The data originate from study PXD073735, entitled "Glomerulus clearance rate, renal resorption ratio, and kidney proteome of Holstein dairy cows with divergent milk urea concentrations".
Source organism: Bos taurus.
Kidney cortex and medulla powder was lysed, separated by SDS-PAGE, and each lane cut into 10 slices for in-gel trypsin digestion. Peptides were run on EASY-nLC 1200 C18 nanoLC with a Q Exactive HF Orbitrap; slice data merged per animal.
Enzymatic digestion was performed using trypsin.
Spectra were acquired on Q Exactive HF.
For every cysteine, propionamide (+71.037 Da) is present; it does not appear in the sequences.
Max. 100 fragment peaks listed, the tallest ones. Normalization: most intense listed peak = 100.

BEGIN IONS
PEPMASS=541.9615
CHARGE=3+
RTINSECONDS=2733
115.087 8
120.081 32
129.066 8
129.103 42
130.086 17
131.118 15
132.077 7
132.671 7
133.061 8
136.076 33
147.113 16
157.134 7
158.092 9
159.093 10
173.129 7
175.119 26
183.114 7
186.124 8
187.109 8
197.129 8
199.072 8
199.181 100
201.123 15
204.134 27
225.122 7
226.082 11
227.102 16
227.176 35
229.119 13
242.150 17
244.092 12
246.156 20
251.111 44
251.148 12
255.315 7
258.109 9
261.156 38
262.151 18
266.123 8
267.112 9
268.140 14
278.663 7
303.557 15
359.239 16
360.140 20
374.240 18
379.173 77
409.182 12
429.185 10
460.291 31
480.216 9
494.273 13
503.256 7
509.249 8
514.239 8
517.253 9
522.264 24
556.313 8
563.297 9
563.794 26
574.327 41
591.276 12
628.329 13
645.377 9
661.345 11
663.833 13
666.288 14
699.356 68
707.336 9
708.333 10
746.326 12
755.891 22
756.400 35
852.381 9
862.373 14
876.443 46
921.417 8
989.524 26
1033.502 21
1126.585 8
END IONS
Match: ILAAEHLSQDTALGGK 99%
PTMs: none; Formula: C70H118N20O24; Matched intensity: 39%; Source protein: Sterol-4-alpha-carboxylate 3-dehydrogenase, decarboxylating (NSDHL, Q3ZBE9); Location: 231-246; Precursor neutral mass: 1622.863 Da
Fragment assignments: 199.181 a2, 699.356 y14^2+, 876.443 y9, 129.103 y1-18, 261.156 y3, 227.176 b2, 204.134 y2, 563.794 y11^2+, 989.524 y10, 755.891 y15^2+, 374.240 y4, 242.150 internal-ALG, 130.086 y1-17, 147.113 y1, 663.833 y13^2+, 409.182 internal-AAEH, 661.345 y7, 187.109 y2-17, 1126.585 y11, 186.124 y2-18